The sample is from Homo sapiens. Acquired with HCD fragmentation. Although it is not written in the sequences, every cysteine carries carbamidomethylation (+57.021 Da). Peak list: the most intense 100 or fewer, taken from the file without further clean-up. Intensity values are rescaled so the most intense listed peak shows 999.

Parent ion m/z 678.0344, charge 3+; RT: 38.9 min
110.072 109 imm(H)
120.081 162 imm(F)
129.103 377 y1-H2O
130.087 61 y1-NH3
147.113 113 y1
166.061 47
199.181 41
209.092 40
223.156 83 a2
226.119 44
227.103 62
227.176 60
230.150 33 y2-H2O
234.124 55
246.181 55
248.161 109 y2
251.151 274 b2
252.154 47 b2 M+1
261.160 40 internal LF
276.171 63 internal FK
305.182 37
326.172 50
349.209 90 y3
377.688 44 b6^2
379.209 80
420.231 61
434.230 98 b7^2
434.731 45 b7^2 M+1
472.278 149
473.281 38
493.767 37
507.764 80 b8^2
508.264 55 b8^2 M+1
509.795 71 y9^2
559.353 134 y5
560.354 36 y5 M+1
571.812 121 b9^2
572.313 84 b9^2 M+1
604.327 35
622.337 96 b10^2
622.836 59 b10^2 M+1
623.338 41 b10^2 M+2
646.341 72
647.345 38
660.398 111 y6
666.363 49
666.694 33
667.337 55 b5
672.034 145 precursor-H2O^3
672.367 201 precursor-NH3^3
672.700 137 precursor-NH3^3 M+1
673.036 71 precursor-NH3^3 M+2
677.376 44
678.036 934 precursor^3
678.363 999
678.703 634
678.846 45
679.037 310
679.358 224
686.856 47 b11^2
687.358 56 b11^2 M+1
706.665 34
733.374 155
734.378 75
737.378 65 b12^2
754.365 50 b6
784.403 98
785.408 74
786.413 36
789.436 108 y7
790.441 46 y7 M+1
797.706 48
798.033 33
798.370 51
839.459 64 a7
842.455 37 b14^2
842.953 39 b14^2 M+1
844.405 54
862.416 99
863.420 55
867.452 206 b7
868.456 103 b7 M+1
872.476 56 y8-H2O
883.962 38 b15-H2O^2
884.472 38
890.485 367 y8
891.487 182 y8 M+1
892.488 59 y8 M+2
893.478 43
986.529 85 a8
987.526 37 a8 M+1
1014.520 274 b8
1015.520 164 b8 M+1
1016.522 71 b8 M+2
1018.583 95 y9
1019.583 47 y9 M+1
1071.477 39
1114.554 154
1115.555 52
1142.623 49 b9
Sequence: HIRMESLFKTETPLTTK (confidence 0.99)
Modifications: none | Molecular formula: C90H150N24O27S | Calculated monoisotopic mass: 2031.0823 Da | Precursor error: -0.5 ppm | Intensity explained: 59% | Bond coverage: 12 of 16 | Protein: Lysophosphatidic acid receptor 4 (LPAR4, Q99677) | Species: Homo sapiens | Neutral mass: 2031.081 Da | Order not shown by the fragments: H1-I2, R3-E5, P13-L14